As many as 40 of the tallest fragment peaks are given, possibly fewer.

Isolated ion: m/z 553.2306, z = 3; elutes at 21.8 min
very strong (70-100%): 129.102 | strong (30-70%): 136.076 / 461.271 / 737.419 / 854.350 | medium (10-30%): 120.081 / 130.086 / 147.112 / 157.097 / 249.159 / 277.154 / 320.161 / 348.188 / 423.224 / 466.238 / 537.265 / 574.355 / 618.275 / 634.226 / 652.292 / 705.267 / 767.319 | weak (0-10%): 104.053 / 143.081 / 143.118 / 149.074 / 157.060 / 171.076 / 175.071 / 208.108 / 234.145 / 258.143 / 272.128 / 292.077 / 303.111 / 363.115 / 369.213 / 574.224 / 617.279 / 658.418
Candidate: MC[Carbamidomethyl]AAEAAVSDDNFEK (secure)
Molecular formula: C67H104N18O27S2; Calculated mass: 1656.6760 Da; Bonds covered: 10 of 14; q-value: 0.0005; Protein: Albumin 2 (alb2, Q03156); Position in protein: 413-427; Species: Salmo salar; Order taken from the database: M1-C2, A4-A6, F13-E14
Identified fragments: 104.053 -> imm. M | 120.081 -> imm. F | 129.102 -> y(1)-H2O | 130.086 -> y(1)-NH3 | 147.112 -> y(1) | 258.143 -> y(2)-H2O | 292.077 -> b(2) | 303.111 -> internal-C[Carbamidomethyl]AA | 363.115 -> b(3) | 423.224 -> y(3) | 537.265 -> y(4) | 634.226 -> b(6) | 652.292 -> y(5) | 705.267 -> b(7) | 767.319 -> y(6) | 854.350 -> y(7)

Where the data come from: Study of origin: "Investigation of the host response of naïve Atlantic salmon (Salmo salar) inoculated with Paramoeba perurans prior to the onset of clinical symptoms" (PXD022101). The sample comes from Salmo salar. Sample conditions: material: blood serum. Digestion was done with trypsin. Mass spectrometer Q Exactive, fragmentation HCD.